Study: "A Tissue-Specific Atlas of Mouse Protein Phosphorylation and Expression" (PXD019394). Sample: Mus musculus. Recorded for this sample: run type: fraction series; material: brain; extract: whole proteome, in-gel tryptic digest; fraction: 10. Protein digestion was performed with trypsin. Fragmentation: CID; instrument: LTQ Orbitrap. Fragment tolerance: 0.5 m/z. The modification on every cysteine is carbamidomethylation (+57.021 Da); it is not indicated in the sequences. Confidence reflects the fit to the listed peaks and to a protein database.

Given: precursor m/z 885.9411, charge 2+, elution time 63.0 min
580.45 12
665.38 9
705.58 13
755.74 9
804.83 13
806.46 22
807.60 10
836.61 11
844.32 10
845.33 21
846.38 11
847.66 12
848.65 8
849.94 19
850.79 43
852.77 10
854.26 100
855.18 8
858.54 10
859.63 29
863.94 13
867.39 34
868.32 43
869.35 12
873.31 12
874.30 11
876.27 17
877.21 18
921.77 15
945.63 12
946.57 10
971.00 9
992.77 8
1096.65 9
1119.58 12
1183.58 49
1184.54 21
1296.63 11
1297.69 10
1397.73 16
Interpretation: YPLTISQM(+15.99)QIEEFR 90%
Elemental formula: C79H123N19O25S
Calculated mass: 1769.8658 Da
Matched intensity: 20%
Backbone bonds with an ion: 5 of 13
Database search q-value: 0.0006
Neutral mass: 1769.868 Da
Stretches of unproven order: Y1-L3, Q7-I10, E11-R14
Ion assignments: y4 at 580.45 | p-H2O^2 at 877.21 | y8 at 1096.65 | y9 at 1183.58 | y9 isotope at 1184.54 | y10 at 1296.63 | y10 isotope at 1297.69 | y11 at 1397.73